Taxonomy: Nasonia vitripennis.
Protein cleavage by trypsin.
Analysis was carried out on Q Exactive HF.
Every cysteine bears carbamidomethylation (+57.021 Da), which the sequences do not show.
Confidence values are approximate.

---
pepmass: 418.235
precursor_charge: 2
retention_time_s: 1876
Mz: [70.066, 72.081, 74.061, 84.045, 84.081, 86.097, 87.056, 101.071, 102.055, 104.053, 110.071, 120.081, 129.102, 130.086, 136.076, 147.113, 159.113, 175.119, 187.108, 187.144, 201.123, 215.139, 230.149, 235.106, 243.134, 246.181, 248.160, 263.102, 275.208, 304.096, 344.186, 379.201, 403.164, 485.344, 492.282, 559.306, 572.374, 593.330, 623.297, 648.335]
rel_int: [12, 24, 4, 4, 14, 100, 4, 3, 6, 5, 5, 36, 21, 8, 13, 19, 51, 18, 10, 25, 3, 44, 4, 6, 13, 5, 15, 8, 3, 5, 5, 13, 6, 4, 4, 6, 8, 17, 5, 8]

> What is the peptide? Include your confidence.
LETIMTK
ID confidence: firm, 99%

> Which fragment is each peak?
y1 +K at 147.113 | y2 +T at 248.160 | y3 +M at 379.201 | y4 +I at 492.282 | y5 +T at 593.330 | b2 +LE at 243.134 | b3 +T at 344.186 | y1-H2O at 129.102 | y1-NH3 at 130.086 | y2-H2O at 230.149 | a2 at 215.139 | immonium T at 74.061 | immonium E-H2O at 84.045 | immonium K-NH3 at 84.081 | immonium L/I at 86.097 | immonium E at 102.055 | immonium M at 104.053

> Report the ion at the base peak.
m/z 86.097 corresponds to immonium L/I, i.e. the immonium ion of leucine or isoleucine.

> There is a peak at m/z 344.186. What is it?
The ion at m/z 344.186 is b3, corresponding to the first 3 residues (LET), charge 1+.

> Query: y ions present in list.
y1, y2, y3, y4 and y5.

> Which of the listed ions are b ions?
b2 and b3.